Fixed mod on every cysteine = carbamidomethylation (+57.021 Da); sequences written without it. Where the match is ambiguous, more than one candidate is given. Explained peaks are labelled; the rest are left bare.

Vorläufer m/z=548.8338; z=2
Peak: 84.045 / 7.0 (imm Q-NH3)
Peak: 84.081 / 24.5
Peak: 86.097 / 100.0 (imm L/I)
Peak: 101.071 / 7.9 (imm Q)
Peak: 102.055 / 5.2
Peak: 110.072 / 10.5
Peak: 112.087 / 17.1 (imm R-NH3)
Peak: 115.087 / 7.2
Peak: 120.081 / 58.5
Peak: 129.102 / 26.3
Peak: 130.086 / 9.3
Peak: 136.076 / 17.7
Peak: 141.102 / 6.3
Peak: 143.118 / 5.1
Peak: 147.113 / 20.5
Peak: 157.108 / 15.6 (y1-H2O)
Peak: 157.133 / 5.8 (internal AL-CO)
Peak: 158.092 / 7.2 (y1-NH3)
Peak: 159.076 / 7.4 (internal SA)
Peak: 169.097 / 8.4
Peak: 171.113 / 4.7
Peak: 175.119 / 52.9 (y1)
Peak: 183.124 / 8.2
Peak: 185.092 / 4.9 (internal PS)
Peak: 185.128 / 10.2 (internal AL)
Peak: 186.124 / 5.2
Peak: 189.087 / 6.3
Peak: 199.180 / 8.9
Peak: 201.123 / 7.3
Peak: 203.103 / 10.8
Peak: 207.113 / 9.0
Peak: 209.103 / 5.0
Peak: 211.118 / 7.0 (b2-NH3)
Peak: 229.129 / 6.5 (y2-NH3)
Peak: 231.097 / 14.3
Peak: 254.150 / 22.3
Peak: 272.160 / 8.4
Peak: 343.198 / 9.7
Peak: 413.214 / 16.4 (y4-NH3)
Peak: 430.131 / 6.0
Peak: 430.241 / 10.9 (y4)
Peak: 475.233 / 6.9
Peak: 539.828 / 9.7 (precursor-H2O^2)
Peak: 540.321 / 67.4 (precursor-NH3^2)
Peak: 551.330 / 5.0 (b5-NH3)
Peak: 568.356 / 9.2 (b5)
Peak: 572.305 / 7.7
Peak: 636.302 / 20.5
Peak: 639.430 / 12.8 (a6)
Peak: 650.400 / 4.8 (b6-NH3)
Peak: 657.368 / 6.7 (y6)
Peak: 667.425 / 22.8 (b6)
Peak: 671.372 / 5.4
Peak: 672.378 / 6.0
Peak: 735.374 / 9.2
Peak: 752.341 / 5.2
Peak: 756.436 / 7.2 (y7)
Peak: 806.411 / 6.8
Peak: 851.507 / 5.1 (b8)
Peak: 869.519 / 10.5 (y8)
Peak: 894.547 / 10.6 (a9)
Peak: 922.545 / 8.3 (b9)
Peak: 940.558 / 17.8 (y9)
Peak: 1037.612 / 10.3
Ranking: {"RALVQVPSAR": 0.99}
PTMs: none | Calculated monoisotopic mass: 1095.6513 Da | Backbone bonds with an ion: 8 of 9 | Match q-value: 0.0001 | Source protein: Methyl-coenzyme M reductase I subunit beta (mcrB, O27236) | Position in protein: 111-120 | Species: Methanothermobacter thermautotrophicus | Observed mass: 1095.653 Da

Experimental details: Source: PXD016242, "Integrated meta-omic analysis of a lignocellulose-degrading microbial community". Conditions of this sample: organism: SEM1b microbial consortium (Ruminiclostridium thermocellum, Coprothermobacter proteolyticus, Methanothermobacter thermautotrophicus and others); material: cells from culture; medium: spruce cellulose medium; time: 23 h. Cleavage enzyme: trypsin. Fragmentation was carried out by HCD, with Q Exactive as the instrument.